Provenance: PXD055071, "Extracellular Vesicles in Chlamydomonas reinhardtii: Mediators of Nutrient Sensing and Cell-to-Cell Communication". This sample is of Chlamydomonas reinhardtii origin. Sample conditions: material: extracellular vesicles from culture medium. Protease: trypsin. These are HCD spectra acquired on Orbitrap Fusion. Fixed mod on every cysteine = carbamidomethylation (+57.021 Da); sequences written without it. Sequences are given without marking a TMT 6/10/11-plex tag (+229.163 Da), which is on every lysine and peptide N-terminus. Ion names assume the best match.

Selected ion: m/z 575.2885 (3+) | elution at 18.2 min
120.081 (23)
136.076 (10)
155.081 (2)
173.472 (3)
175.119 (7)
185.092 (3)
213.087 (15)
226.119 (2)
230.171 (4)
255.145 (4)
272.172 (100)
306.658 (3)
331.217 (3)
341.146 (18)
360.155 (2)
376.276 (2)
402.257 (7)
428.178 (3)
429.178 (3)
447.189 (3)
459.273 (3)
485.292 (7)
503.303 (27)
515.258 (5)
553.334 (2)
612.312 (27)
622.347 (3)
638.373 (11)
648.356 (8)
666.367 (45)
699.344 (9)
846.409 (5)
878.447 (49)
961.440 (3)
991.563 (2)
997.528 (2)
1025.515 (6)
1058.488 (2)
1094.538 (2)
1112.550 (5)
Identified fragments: 120.081 -> imm. F, 136.076 -> imm. Y, 155.081 -> int(PG), 175.119 -> y1+, 185.092 -> int(SP), 213.087 -> int(PD), 226.119 -> int(PGA), 230.171 -> intact tag, 255.145 -> y2-NH3+, 272.172 -> y2+, 306.658 -> y6++, 331.217 -> b1+, 341.146 -> int(PGAD), 360.155 -> int(PDF), 402.257 -> b2+, 447.189 -> int(PDFS), 485.292 -> b3-H2O+, 503.303 -> b3+, 515.258 -> y5+, 612.312 -> y6+, 638.373 -> a4+, 648.356 -> b4-H2O+, 666.367 -> b4+, 699.344 -> y7+, 846.409 -> y8+, 878.447 -> b6+, 961.440 -> y9+, 1025.515 -> b7+, 1058.488 -> y10+, 1094.538 -> b8-H2O+, 1112.550 -> b8+
Leading candidate: TATYPDFSPGADPR 0.99
Modified residues: only the fixed ones; Formula: C74[13C]4H115N18[15N]O25; Calculated mass: 1722.8416 Da; Precursor mass error: +1.2 ppm; Intensity explained: 95%; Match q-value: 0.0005; Order not fixed by the main ion series: G10-D12